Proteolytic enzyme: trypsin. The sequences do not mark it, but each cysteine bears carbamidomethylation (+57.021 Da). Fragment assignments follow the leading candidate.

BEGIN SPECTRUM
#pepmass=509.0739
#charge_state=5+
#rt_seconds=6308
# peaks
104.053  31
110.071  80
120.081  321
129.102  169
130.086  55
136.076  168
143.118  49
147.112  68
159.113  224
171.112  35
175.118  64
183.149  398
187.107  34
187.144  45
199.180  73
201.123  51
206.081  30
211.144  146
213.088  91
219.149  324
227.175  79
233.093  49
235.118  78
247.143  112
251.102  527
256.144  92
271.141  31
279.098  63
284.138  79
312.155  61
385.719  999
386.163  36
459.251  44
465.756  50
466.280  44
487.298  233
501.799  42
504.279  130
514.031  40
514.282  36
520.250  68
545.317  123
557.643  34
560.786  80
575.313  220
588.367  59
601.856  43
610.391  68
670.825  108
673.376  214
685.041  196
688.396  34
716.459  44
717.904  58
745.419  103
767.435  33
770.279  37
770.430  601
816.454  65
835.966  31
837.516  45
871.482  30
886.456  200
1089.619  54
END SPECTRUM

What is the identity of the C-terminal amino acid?
K, lysine.

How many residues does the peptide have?
23 residues.

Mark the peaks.
- y1, 147.112
- y5, 588.367
- y6, 716.459
- y8^2, 466.280
- y9^2, 501.799
- y10, 1089.619
- y10^2, 545.317
- y11^2, 601.856
- y13^2, 717.904
- y14^2, 767.435
- y15^2, 835.966
- y15^3, 557.643
- y16^2, 871.482
- y19^3, 685.041
- b2, 279.098
- y1-H2O, 129.102
- y1-NH3, 130.086
- a2, 251.102
- PDV internal, 312.155
- PDVAH internal, 520.250
- M immonium, 104.053
- H immonium, 110.071
- Y immonium, 136.076

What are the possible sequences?
DYPLPDVAHVTMLSASQKALKEK
Assignment confidence: 99%